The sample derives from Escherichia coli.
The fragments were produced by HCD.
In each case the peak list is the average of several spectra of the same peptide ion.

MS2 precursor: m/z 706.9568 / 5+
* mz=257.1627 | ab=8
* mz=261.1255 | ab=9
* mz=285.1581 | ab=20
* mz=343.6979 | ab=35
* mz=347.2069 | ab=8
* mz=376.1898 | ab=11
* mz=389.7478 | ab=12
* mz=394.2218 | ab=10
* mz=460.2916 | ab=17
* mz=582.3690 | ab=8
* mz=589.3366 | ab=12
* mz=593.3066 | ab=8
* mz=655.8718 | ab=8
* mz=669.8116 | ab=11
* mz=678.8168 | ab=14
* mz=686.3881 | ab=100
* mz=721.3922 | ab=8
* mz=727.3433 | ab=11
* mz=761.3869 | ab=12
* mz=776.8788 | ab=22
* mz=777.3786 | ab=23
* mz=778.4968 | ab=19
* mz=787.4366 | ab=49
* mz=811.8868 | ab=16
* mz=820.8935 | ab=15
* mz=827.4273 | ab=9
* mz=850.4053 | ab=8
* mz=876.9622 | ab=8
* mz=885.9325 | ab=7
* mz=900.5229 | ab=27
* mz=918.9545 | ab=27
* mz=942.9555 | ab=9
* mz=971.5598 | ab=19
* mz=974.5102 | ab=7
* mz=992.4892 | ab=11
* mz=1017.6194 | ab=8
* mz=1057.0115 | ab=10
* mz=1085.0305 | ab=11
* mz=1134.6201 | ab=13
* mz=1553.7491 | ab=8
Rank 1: ANVPGGASFKDHDTGVSPVFAGGVEYAITPEIATR (90%)
Mods: none
Elemental formula: C157H240N42O51
Calculated monoisotopic mass: 3529.7478 Da
Peaks accounted for:
| m/z | ion |
|---|---|
| 347.2069 | y3 |
| 460.2916 | y4 |
| 589.3366 | y5 |
| 686.3881 | y6 |
| 343.6979 | y6²⁺ |
| 787.4366 | y7 |
| 394.2218 | y7²⁺ |
| 900.5229 | y8 |
| 971.5598 | y9 |
| 1134.6201 | y10 |
| 285.1581 | b3 |
| 1553.7491 | b16 |
| 777.3786 | b16²⁺ |
| 820.8935 | b17²⁺ |
| 918.9545 | b19²⁺ |
| 992.4892 | b20²⁺ |
| 1085.0305 | b23²⁺ |
| 811.8868 | b17-H2O²⁺ |
| 257.1627 | a3 |